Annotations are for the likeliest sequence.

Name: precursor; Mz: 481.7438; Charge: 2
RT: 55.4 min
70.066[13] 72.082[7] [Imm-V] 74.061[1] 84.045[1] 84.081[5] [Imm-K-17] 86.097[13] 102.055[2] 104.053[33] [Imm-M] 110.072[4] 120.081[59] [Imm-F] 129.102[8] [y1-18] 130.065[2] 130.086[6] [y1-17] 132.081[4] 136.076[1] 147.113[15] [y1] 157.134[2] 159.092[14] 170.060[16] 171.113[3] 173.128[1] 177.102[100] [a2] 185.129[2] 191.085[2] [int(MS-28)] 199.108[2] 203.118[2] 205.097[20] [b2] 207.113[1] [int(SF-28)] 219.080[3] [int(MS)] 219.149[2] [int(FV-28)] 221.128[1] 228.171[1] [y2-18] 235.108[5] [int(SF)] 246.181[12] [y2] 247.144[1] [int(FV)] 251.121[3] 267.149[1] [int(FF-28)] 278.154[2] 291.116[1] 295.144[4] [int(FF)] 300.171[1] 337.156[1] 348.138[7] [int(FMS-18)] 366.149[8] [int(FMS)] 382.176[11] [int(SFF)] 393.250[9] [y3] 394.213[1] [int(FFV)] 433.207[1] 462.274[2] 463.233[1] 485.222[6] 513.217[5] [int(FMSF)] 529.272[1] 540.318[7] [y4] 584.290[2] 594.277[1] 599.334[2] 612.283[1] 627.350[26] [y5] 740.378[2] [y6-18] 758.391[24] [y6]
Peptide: GFMSFFVK [99%]
Modified residues: none
Chemical formula: C48H67N9O10S
Calculated mass: 961.4732 Da
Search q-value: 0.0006
Observed mass: 961.473 Da
Order taken from the database: G1-F2

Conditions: Species sampled: Cupriavidus necator H16. Sample details: strain: H16 (DSM 428); genome: GCA_000009285.2; material: whole cells; setting: chemostat steady state; medium: minimal medium, ammonium limitation (fructose carbon source); dilution rate: 0.20 per hour. The sample was digested using trypsin. Precursors were fragmented using HCD; instrument: Q Exactive HF.